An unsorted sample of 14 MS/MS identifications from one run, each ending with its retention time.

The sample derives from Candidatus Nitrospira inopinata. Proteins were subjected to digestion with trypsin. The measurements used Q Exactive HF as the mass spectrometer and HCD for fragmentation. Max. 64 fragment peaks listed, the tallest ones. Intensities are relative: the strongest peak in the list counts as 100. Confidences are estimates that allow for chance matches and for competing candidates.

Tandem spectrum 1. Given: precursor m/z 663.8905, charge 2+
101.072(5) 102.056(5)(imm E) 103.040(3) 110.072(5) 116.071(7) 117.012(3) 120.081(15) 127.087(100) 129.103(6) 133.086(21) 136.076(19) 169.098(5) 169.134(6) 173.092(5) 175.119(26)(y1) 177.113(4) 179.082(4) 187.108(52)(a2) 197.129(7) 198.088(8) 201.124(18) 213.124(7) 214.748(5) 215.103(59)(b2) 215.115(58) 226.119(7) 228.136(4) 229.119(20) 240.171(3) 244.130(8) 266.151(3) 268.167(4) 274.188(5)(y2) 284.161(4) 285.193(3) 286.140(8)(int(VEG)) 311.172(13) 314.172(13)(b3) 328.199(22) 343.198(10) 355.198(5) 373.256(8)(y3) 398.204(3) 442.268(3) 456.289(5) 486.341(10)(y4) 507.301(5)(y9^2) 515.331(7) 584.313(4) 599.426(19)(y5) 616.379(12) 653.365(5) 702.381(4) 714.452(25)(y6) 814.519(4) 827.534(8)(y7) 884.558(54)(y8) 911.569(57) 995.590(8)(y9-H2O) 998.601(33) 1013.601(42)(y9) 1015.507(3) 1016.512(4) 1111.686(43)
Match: DVVEGIDILVVR
Match confidence: 0.99
Could also be: none in contention
Retention time: 58.9 min

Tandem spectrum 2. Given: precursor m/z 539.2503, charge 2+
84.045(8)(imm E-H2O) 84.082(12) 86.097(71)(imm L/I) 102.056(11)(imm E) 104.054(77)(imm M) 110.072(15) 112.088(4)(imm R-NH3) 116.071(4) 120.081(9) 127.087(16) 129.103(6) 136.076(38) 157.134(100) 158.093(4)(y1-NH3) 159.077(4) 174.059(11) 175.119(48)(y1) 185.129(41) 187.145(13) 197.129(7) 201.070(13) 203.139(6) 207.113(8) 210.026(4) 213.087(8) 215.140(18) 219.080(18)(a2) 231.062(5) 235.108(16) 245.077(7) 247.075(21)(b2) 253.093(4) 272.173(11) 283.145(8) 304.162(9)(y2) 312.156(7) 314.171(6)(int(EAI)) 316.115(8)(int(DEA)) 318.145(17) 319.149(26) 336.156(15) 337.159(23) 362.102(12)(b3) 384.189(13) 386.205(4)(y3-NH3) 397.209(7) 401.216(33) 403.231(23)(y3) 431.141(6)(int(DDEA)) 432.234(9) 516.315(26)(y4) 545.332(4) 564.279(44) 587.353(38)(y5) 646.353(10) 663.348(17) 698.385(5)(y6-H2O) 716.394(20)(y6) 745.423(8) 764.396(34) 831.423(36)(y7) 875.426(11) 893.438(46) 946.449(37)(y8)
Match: MDDEAIVER
Match confidence: 0.99
Could also be: none in contention
Retention time: 21.0 min

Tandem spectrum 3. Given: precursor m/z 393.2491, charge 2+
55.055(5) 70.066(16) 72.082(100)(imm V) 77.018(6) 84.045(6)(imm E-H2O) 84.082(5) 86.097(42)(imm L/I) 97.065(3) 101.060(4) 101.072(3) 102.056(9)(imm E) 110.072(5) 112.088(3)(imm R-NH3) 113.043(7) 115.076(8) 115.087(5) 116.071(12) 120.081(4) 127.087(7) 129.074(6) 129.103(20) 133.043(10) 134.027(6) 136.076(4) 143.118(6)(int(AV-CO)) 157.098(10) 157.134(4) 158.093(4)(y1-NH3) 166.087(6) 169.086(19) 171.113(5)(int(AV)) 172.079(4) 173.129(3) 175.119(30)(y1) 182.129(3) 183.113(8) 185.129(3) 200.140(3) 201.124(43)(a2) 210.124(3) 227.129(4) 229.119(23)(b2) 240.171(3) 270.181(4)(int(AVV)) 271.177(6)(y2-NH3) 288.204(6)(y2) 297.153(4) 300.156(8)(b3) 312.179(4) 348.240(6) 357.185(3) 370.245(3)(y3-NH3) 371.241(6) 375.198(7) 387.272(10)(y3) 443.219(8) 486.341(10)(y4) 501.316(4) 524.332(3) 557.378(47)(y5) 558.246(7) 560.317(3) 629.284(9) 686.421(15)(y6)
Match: VEAVVLR
Match confidence: 0.99
Could also be: none in contention
Retention time: 19.0 min

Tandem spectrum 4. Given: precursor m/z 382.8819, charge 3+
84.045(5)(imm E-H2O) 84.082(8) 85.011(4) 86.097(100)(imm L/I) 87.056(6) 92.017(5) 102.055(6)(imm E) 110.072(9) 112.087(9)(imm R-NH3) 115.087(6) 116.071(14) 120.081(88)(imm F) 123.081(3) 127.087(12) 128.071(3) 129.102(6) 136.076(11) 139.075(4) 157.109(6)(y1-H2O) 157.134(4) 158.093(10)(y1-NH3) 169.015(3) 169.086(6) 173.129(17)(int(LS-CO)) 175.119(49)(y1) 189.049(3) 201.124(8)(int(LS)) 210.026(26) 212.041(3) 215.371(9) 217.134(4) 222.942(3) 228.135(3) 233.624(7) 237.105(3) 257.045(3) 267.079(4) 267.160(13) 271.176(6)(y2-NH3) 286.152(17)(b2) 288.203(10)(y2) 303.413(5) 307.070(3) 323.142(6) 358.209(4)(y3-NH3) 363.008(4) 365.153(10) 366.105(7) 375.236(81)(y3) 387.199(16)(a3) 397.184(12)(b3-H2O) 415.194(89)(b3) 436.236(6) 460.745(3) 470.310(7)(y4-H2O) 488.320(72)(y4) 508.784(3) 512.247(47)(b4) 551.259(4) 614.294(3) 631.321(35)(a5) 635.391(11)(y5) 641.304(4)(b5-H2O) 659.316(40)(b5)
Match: REEPFLSLR
Match confidence: 0.99
Could also be: none in contention
Retention time: 27.3 min

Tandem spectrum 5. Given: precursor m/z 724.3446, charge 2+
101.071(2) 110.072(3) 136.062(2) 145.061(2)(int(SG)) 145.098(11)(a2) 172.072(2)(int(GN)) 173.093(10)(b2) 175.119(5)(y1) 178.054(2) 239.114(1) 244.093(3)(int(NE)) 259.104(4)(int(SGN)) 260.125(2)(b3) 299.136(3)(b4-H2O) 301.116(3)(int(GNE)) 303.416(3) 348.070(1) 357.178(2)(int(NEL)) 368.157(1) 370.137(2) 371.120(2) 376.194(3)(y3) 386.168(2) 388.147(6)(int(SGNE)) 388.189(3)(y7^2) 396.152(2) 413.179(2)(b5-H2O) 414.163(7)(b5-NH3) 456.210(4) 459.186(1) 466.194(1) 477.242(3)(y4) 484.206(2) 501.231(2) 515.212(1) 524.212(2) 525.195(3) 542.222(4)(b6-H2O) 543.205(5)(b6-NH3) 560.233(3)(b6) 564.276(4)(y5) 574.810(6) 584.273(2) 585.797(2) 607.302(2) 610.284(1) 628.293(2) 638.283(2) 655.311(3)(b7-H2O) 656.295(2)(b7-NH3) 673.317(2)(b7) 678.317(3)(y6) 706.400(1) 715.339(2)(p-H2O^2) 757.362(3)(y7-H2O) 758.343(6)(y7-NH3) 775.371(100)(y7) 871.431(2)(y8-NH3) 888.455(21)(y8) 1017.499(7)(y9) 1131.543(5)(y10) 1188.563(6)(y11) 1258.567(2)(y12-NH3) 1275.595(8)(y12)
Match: TASGNELPNSTSNR
Match confidence: 0.99
Could also be: none in contention
Retention time: 12.4 min

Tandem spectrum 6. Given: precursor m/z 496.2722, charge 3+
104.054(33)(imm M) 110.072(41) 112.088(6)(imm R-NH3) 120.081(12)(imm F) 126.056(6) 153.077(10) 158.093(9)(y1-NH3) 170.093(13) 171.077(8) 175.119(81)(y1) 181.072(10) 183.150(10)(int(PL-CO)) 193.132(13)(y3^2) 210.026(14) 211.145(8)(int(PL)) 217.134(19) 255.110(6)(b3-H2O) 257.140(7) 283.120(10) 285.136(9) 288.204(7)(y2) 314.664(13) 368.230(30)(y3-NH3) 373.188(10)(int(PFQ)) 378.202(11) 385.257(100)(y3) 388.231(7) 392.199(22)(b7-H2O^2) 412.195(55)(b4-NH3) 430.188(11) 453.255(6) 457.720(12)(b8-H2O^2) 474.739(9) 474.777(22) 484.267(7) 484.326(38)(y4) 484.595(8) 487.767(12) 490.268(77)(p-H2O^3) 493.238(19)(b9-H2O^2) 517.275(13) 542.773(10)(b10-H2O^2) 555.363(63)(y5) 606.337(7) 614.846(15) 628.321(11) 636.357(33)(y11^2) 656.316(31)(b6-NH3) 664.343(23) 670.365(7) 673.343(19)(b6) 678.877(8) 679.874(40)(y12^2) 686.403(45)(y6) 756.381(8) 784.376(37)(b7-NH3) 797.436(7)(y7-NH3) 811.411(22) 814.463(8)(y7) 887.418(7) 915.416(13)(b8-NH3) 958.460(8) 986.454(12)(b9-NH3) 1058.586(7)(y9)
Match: QSGRPFQMAVPLR
Match confidence: 0.99
Could also be: none in contention
Retention time: 29.8 min

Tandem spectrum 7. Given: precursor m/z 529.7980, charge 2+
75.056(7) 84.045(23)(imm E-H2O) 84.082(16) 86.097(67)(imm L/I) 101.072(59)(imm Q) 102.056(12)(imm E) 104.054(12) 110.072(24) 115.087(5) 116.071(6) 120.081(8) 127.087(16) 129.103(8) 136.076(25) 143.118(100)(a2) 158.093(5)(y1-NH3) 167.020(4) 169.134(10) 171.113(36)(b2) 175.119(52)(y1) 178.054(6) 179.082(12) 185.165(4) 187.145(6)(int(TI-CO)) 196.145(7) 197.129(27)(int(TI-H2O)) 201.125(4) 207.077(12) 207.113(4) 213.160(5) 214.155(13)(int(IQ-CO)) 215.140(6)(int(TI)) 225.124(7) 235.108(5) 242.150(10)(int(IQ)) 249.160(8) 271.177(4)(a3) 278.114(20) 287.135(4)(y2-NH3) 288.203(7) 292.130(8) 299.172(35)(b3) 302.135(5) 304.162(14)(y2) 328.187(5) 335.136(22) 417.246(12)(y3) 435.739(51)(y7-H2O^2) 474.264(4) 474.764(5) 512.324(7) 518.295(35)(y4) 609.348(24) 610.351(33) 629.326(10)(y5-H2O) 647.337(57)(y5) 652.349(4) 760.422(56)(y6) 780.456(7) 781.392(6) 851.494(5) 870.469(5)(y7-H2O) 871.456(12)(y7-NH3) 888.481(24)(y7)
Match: GIQIETIER
Match confidence: 0.99
Could also be: none in contention
Retention time: 27.4 min

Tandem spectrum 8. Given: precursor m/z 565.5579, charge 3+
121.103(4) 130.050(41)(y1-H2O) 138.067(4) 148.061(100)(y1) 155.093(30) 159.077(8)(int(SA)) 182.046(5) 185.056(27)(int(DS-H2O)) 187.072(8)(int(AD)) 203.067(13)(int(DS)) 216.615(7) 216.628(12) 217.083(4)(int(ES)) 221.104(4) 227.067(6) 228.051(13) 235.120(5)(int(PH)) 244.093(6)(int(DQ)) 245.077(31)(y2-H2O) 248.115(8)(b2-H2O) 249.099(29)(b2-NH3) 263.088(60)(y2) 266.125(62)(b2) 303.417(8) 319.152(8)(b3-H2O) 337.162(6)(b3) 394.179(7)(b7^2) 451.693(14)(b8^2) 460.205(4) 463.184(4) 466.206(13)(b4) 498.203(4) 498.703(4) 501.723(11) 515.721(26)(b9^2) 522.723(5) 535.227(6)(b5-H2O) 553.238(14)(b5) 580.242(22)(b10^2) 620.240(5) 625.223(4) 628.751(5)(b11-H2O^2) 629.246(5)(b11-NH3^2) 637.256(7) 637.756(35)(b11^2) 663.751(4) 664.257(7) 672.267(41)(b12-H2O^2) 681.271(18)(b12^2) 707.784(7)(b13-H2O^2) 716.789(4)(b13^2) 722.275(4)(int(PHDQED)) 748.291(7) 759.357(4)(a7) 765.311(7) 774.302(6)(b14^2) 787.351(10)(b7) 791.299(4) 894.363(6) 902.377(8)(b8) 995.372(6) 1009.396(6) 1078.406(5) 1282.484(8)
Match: HQAESPHDQEDSADE
Match confidence: 0.99
Could also be: none in contention
Retention time: 8.3 min

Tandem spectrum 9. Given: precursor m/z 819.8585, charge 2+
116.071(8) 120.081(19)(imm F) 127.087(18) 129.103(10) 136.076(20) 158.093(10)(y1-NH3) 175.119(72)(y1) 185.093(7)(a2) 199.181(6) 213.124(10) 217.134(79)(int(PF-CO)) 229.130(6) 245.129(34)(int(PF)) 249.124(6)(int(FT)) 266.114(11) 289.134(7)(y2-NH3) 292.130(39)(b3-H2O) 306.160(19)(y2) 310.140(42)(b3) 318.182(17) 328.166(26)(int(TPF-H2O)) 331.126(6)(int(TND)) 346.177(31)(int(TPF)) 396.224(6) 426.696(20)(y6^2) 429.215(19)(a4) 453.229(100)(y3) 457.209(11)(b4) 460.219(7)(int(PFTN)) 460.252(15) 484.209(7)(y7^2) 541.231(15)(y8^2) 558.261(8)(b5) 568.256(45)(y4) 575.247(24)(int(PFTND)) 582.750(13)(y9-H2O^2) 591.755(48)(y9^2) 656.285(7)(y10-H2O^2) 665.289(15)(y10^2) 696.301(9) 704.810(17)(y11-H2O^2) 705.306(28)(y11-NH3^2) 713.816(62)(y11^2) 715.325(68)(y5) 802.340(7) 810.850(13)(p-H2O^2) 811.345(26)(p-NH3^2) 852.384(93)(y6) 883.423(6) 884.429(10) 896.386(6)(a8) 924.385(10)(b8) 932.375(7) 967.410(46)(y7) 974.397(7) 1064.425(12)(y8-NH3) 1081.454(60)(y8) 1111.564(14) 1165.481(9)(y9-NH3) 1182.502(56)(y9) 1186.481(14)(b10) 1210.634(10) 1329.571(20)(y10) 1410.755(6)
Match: [Gln->pyro-Glu]-QTPFTNDHFDFMR
Match confidence: 0.99
Could also be: none in contention
Retention time: 53.7 min

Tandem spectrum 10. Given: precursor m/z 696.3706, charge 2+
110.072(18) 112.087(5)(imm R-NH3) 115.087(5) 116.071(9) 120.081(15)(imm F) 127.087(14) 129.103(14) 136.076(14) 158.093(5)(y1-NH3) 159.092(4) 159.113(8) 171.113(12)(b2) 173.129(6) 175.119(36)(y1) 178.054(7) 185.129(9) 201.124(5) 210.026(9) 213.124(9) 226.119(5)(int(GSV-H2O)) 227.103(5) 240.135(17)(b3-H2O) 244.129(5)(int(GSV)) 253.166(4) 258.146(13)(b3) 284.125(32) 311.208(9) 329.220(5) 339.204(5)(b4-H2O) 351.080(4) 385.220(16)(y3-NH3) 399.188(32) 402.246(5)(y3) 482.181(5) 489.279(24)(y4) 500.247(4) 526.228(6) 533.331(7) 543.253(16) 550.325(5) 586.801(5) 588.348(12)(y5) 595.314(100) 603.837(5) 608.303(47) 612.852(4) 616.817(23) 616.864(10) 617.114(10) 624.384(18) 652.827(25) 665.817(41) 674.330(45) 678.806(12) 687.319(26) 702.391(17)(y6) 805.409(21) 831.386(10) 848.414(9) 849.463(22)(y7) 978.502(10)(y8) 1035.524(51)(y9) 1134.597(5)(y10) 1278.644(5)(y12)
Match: LGSVGEFNVSLNR
Match confidence: 0.99
Could also be: none in contention
Retention time: 36.4 min

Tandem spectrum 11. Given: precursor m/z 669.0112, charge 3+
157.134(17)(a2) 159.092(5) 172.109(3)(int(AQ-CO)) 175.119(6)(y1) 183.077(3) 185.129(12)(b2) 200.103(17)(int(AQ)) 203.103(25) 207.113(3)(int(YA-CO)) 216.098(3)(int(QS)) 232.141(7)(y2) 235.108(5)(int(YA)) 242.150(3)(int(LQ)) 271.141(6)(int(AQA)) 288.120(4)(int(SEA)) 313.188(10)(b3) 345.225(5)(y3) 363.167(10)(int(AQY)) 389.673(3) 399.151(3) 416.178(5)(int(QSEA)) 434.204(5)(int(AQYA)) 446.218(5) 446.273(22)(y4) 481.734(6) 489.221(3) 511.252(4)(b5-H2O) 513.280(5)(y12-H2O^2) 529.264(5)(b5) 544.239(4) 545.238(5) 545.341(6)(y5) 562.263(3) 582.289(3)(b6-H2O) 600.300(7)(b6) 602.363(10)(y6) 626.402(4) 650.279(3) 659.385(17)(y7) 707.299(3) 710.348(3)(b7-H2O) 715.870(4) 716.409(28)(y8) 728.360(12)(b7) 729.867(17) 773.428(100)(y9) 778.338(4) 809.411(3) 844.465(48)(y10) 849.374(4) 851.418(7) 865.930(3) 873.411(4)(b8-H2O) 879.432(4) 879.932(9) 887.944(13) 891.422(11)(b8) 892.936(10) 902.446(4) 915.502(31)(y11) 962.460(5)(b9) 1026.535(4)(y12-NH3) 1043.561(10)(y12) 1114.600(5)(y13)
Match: ALQSEAQYAQAAGGGGVTLGR
Match confidence: 0.99
Could also be: none in contention
Retention time: 33.9 min

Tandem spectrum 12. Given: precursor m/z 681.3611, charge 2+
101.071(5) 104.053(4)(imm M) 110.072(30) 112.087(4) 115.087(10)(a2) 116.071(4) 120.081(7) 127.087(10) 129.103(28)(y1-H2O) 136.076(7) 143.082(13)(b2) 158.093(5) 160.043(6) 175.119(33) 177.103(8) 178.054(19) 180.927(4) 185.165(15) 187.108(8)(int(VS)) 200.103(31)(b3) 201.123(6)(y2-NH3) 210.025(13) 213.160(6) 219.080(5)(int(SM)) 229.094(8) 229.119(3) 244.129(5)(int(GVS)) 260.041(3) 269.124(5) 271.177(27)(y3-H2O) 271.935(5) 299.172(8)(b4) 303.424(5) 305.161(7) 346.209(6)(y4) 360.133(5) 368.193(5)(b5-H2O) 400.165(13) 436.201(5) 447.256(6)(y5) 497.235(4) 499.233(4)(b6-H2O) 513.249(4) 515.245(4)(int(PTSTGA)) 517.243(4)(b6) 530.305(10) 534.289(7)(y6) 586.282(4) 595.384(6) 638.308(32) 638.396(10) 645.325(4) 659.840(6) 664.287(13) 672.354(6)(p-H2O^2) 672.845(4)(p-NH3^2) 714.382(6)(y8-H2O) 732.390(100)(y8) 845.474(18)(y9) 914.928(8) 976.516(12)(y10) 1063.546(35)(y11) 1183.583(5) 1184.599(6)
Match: AAGVSMIPTSTGAAK
Match confidence: 0.99
Could also be: none in contention
Retention time: 25.5 min

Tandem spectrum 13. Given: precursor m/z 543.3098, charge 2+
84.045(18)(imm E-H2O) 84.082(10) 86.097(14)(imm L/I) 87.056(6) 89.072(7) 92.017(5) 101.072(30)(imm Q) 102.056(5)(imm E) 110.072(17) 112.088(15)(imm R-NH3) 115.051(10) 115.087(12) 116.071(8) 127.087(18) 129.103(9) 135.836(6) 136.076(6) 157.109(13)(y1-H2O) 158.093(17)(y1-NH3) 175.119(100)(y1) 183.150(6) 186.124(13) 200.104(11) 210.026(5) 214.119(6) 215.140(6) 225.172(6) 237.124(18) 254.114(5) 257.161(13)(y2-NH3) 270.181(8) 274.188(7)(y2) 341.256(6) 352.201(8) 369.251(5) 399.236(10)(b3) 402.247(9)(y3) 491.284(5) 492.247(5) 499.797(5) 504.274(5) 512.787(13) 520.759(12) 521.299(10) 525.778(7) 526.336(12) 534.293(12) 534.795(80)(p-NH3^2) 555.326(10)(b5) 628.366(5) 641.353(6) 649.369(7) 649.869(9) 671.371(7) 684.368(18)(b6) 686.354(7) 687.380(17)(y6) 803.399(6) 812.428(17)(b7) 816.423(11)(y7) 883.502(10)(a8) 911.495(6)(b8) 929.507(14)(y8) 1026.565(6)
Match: RIEGVEQVR
Match confidence: 0.99
Could also be: none in contention
Retention time: 12.9 min

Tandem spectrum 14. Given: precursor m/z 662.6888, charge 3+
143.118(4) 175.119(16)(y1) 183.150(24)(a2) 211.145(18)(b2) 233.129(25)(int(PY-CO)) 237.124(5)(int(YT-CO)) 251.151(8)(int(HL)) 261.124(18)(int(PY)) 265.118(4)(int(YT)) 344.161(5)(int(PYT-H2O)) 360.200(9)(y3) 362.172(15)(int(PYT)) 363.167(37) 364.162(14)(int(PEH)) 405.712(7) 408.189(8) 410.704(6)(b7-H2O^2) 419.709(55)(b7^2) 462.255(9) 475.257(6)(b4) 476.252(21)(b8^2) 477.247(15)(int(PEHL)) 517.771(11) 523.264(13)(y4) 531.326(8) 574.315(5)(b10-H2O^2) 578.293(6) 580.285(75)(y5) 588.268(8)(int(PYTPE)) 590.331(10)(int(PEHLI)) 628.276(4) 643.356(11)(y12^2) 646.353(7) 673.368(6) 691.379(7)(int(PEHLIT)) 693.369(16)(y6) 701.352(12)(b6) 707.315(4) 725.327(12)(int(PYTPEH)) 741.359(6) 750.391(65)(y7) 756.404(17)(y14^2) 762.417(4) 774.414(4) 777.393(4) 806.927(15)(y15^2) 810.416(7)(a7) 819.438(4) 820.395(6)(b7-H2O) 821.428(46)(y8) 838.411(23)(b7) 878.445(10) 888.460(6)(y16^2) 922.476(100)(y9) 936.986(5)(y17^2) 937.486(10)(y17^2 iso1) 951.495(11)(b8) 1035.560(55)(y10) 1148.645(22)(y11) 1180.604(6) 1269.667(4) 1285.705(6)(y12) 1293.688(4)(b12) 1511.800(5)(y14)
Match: LPYTPEHLITAGIGYANR
Match confidence: 0.99
Could also be: none in contention
Retention time: 45.6 min